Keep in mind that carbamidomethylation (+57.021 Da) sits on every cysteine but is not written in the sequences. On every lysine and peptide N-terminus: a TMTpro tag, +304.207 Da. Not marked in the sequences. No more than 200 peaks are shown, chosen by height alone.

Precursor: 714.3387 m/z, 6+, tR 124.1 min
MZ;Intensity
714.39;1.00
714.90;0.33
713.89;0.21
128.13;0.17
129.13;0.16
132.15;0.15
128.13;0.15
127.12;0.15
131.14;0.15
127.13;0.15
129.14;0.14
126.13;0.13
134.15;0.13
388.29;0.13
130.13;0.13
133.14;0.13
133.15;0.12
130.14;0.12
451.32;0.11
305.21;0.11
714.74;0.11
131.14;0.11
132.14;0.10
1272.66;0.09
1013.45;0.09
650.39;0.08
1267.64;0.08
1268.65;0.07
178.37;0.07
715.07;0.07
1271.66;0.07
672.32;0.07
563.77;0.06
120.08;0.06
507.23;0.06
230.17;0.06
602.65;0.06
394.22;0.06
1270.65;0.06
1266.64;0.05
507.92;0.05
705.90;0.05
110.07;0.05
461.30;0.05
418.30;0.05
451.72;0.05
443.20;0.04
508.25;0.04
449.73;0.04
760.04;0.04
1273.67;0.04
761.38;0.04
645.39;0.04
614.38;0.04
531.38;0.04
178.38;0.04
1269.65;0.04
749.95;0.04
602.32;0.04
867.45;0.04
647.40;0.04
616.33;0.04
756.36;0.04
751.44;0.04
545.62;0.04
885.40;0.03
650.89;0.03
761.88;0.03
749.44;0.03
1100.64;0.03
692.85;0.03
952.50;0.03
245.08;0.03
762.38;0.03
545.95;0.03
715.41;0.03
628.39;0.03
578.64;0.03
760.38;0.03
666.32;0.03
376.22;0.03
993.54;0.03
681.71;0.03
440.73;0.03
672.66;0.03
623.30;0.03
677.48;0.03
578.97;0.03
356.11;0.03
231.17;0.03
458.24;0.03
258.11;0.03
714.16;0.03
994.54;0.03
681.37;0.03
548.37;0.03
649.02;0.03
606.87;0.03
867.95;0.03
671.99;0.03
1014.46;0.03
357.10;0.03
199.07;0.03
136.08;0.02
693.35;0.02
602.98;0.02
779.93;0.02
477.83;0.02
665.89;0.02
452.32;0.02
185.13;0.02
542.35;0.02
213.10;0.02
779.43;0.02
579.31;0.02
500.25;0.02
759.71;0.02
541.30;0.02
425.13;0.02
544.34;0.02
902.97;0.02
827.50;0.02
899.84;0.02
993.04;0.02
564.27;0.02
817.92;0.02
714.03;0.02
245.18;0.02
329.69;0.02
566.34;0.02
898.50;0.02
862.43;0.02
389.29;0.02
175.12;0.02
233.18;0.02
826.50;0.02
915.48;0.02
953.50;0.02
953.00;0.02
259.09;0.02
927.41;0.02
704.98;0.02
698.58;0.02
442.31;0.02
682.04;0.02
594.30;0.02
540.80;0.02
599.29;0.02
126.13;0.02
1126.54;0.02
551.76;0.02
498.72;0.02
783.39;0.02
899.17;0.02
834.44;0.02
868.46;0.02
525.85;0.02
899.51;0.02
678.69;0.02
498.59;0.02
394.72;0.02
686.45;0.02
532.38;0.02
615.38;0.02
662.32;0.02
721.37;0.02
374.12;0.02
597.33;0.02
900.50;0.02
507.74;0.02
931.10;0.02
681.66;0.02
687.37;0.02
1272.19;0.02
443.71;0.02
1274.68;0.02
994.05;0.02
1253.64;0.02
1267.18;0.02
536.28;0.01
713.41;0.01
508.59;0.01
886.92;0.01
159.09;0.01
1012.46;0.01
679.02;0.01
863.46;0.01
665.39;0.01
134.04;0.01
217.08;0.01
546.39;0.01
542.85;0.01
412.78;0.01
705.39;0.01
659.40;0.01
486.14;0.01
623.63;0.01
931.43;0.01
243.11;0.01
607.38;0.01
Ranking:
- CGSGPVHISGQHLVAVEEDAES(ph)EDEDEEDVKLL (uncertain, 55%)
- anything else (uncertain, 45%)
Precursor neutral mass: 4279.989 Da
Explained peaks:
- 110.07: imm(H)
- 126.13: tag reporter
- 126.13: tag reporter
- 127.12: tag reporter
- 127.13: tag reporter
- 128.13: tag reporter
- 128.13: tag reporter
- 129.13: tag reporter
- 129.14: tag reporter
- 130.13: tag reporter
- 130.14: tag reporter
- 131.14: tag reporter
- 131.14: tag reporter
- 132.14: tag reporter
- 132.15: tag reporter
- 133.14: tag reporter
- 133.15: tag reporter
- 134.15: tag reporter
- 245.18: y2
- 305.21: whole tag
- 500.25: b7^2
- 507.92: b12^3
- 508.25: b12^3 13C
- 508.59: b12^3 13C2
- 545.62: b13^3
- 545.95: b13^3 13C
- 578.64: b14^3
- 578.97: b14^3 13C
- 579.31: b14^3 13C2
- 602.32: b15^3
- 602.65: b15^3 13C
- 602.98: b15^3 13C2
- 666.32: b4
- 677.48: y3
- 692.85: b11^2
- 693.35: b11^2 13C
- 721.37: b18^3
- 759.71: b19^3
- 760.04: b19^3 13C
- 760.38: b19^3 13C2
- 761.38: b12^2
- 761.88: b12^2 13C
- 762.38: b12^2 13C2
- 783.39: b20^3
- 817.92: b13^2
- 834.44: a6
- 862.43: b6
- 867.45: b14^2
- 867.95: b14^2 13C
- 868.46: b14^2 13C2
- 902.97: b15^2
- 952.50: b16^2
- 953.00: b16^2 13C
- 953.50: b16^2 13C2

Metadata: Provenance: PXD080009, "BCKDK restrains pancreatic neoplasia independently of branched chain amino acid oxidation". The sample was sourced from Mus musculus. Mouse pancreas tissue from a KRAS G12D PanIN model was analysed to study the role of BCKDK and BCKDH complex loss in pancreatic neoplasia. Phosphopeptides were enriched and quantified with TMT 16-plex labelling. Pancreas ground under liquid nitrogen, lysed with SDC, S-trap tryptic digestion, TMTpro 16-plex labelling, Fe-NTA phosphopeptide enrichment, nanoLC Orbitrap Fusion Lumos with FAIMS, DDA hrMS2. Sample details: material: pancreas tissue; extract: phosphopeptide enrichment (Fe-NTA). Digestion enzyme: trypsin. The measurements used Orbitrap Fusion Lumos as the mass spectrometer and HCD for fragmentation.